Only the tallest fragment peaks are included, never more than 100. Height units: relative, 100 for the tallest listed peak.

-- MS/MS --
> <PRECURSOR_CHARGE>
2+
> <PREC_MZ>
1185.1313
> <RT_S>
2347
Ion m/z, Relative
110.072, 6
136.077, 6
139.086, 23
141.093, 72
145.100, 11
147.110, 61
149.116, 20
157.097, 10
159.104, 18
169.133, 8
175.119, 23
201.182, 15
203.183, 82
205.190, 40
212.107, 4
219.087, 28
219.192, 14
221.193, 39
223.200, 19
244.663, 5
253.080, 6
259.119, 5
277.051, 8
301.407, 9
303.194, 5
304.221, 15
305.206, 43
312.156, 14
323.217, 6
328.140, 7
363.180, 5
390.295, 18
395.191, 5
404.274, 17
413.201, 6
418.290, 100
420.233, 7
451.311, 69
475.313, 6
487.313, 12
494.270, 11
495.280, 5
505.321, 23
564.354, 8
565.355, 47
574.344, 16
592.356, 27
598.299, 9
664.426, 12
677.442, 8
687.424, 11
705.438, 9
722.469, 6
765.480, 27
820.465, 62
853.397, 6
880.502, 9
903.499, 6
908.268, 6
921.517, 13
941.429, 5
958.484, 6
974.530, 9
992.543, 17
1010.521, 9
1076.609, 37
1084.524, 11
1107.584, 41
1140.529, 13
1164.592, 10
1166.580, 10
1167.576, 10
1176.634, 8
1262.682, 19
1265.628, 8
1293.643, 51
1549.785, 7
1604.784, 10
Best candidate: (itraq8)-LSSLDTADGEPVDTVNK(itraq8)
Assignment confidence: 0.99
Molecular formula: C87[13C]14H169N25[15N]2O37; Theoretical neutral mass: 2368.2583 Da; Error: -4.3 ppm; Bond coverage: 15 of 16; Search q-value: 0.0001; Precursor neutral mass: 2368.248 Da; Order not shown by the fragments: P11-V12
Peak assignments: b1 418.290, y1 451.311, b5 820.465, b10 1293.643, y2 565.355, b8 1107.584, y7 1076.609, y4 765.480, b3 592.356, b2 505.321, y9 1262.682, a1 390.295, b7 992.543, b3-H2O 574.344, int PVD 312.156, b6 921.517, b2-H2O 487.313, y3 664.426, b4-H2O 687.424, b9 1164.592, b13 1604.784, y5 880.502, b7-H2O 974.530, b4 705.438, p-NH3^2+ 1176.634, a3 564.354, a4 677.442, y12 1549.785, b6-H2O 903.499, int PVDT 413.201

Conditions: Taxonomy: Penaeus vannamei. Experimental condition: material: hepatopancreas; treatment: white spot syndrome virus infection; time: 12 h post infection. Enzyme: trypsin. Source instrument: Q Exactive HF.